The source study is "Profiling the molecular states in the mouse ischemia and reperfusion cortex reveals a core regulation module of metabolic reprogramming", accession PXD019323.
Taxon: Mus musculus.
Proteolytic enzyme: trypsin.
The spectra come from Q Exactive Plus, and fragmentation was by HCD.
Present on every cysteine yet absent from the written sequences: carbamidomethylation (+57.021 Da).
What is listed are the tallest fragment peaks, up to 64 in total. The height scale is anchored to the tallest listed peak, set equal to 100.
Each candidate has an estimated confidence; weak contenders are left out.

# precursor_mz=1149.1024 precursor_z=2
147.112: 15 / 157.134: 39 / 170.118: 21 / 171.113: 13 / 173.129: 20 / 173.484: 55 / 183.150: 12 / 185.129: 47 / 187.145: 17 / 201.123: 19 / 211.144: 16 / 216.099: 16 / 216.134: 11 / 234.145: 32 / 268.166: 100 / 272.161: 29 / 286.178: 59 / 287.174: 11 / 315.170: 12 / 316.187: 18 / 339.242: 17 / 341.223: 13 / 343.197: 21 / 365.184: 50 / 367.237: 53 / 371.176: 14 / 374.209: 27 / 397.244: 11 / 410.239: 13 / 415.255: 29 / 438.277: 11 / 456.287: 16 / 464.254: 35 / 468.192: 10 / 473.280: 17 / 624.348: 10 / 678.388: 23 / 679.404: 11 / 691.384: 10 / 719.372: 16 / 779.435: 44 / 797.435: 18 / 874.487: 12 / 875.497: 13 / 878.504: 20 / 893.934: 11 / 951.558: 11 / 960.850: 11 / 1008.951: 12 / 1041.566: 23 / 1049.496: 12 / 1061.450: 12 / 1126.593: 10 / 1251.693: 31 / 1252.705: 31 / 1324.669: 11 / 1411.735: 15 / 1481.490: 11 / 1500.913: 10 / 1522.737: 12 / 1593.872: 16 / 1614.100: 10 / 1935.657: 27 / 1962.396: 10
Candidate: AITVASQTNCPLYVTK[hydroxyisobutyryl]VMSK - 90%
Modifications: hydroxyisobutyrylation on K16 | Formula: C100H169N25O32S2 | Intensity explained: 66% | Cleavages seen: 13 of 19 | Protein: Dihydropyrimidinase-related protein 3 (Dpysl3, Q62188) | Location: 239-258 | Species: Mus musculus | Measured neutral mass: 2296.190 Da | Order taken from the database: A1-I2, V4-A5, S6-N9, P11-L12
Ion assignments: 147.112 (y1), 157.134 (a2), 171.113 (internal VA), 173.129 (internal TV-CO), 183.150 (internal PL-CO), 185.129 (b2), 201.123 (internal TV), 211.144 (internal PL), 216.099 (internal SQ), 216.134 (y2-H2O), 234.145 (y2), 268.166 (b3-H2O), 272.161 (internal TVA), 286.178 (b3), 316.187 (internal TK[hydroxyisobutyryl]), 365.184 (y3), 367.237 (b4-H2O), 371.176 (internal CPL), 374.209 (internal PLY), 397.244 (internal VTK[hydroxyisobutyryl]-H2O), 415.255 (internal VTK[hydroxyisobutyryl]), 438.277 (b5-H2O), 456.287 (b5), 464.254 (y4), 473.280 (internal PLYV), 678.388 (y5), 779.435 (y6), 878.504 (y7), 1041.566 (y8), 1251.693 (y10), 1252.705 (y10 13C), 1411.735 (y11)